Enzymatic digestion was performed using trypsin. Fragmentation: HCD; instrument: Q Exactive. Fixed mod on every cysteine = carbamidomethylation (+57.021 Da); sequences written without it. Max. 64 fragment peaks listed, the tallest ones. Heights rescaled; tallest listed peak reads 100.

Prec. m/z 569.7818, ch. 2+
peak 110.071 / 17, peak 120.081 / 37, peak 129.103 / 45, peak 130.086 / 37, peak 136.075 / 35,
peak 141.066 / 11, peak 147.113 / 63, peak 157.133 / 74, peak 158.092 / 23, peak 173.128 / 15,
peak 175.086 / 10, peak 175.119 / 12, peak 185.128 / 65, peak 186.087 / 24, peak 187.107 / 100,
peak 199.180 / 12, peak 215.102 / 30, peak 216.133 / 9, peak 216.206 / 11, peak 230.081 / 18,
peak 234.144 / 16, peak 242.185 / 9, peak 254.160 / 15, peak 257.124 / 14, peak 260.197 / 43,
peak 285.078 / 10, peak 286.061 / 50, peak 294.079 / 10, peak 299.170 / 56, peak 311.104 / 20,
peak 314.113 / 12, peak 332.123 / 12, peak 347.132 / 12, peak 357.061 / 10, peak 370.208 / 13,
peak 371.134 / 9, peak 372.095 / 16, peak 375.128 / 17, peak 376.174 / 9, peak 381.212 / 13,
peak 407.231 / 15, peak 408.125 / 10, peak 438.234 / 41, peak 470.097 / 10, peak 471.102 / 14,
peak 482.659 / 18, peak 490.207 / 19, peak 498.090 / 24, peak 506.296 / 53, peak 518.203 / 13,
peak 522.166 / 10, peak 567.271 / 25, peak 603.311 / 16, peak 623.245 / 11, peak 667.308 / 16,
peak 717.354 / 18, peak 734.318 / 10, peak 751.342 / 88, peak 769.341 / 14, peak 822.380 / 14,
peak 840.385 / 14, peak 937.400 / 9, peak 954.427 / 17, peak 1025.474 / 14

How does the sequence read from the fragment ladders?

A precursor at m/z 569.7818 with charge 2+ means a neutral mass of 1137.549 Da.

y ladder as read from the C-terminus, with water plus a proton (19.018) as the base:
y1 147.113: +128.095 = K
y2 234.144: +87.031 = S
y3 381.212: +147.068 = F
y4 438.234: +57.022 = G
y5 567.271: +129.037 = E
y(n) 769.341: +202.070 = a gap, perhaps A + M, or D + S
y(n) 840.385: +71.044 = A
y(n) 954.427: +114.042 = N
y(n) 1025.474: +71.047 = A
Whole peptide (MH+) minus the last y ion: 113.08 = L/I

The b series is read from the N-terminus and starts from a proton (1.007):
b2 185.128: +184.121 = a gap, perhaps A + L/I
b3 299.170: +114.042 = N
b4 370.208: +71.038 = A

Putting the steps together: LANA(202.070 Da)EGFSK. This is not a full sequence. L is written for L/I.

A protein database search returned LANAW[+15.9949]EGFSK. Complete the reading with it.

202.070: W[+15.9949], 202.074 by calculation
The peptide's calculated mass is 1137.545 Da.

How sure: 90%
Labelled peaks: 120.081 is imm. F, 129.103 is y1-18, 130.086 is y1-17, 147.113 is y1, 157.133 is a2, 158.092 is int. AN-28, 185.128 is b2, 186.087 is int. AN, 216.133 is y2-18, 234.144 is y2, 257.124 is int. ANA, 299.170 is b3, 314.113 is int. W[+15.9949]E-18, 332.123 is int. W[+15.9949]E, 370.208 is b4, 376.174 is y6-18^2+, 381.212 is y3, 438.234 is y4, 567.271 is y5, 751.342 is y6-18, 769.341 is y6, 822.380 is y7-18, 840.385 is y7, 937.400 is y8-17, 954.427 is y8, 1025.474 is y9